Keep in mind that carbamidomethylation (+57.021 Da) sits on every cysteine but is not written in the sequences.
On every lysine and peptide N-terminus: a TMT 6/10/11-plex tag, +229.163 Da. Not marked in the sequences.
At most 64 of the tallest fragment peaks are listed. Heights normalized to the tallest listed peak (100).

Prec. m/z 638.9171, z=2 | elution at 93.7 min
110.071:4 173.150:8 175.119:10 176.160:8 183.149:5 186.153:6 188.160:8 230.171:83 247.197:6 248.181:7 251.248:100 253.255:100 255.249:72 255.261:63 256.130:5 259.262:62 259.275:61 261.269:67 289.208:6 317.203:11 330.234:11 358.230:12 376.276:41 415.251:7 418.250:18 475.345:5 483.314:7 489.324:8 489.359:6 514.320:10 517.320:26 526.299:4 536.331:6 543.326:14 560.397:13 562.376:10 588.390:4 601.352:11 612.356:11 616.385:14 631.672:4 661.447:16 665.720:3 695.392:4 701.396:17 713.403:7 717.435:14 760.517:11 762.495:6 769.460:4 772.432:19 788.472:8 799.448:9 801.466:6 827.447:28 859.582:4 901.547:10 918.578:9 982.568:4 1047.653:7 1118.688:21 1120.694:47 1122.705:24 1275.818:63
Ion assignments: cleaved tag at 230.17 | y1 at 376.28 | b3 at 517.32 | b2 at 418.25 | y4 at 661.45 | b5 at 717.44 | b4 at 616.39 | y3 at 560.40 | y5 at 760.52 | b1 at 317.20 | b6 at 788.47 | a3 at 489.32 | y2 at 489.36 | a1 at 289.21 | y6 at 859.58 | a4 at 588.39
Proposed sequence: STVVTAIK, probability 99%
Modified residues: only the fixed ones; Bonds covered: 7 of 7; Protein: Cullin-associated NEDD8-dissociated protein 1 (MGAL_10B048999, A0A8B6GZC3); Taxon: Mytilus galloprovincialis; Order taken from the database: none

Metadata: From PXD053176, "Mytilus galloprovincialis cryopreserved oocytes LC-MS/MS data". The analysed material came from Mytilus galloprovincialis. The sample: material: oocytes; multiplexed conditions: seawater control, DMSO 1.5 M, ethylene glycol 1.5 M, each cryoprotectant with flash freezing or monitored slow freezing; fraction: 6. Proteins were proteolysed with trypsin. Tandem mass spectra were obtained on LTQ Orbitrap Elite.